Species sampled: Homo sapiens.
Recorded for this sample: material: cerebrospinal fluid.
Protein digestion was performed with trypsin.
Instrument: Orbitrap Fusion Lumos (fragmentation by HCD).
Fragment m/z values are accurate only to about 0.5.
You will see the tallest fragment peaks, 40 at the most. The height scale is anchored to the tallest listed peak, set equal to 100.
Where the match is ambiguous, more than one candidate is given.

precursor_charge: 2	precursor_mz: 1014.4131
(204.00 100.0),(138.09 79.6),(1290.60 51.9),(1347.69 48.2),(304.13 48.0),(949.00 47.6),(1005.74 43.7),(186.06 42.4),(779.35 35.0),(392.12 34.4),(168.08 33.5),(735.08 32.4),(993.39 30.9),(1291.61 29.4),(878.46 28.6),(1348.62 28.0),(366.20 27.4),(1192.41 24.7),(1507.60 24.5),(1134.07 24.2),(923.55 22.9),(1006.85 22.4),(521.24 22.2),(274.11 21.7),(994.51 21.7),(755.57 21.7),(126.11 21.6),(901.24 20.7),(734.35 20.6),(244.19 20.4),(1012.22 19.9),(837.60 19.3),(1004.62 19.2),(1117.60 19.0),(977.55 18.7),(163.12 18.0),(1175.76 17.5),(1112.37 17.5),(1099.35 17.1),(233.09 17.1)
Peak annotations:
y2 +ER: 304.13
y6: 779.35
y7 +V: 878.46
y8 +D: 993.39
y11 +PSL: 1290.60
y12 +G: 1347.69
y13 +C[+57.0215]: 1507.60
y16 2+ +PYE: 949.00
b3 +MPY: 392.12
b4 +E: 521.24
prec-H2O 2+: 1005.74
y8 isotope: 994.51
y11 isotope: 1291.61
y12 isotope: 1348.62
Candidates:
* MPYEC[+57.0215]GPSLDVC[+57.0215]AQ[+0.9840]DER (confidence 0.95)
Molecular formula: C82H126N22O32S3
Calculated monoisotopic mass: 2026.8071 Da
Precursor error: +2.3 ppm
Backbone bonds with an ion: 9 of 16
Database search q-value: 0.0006
Species: Homo sapiens
Order not fixed by the main ion series: P2-Y3, P7-L9, C12-D15, E16-R17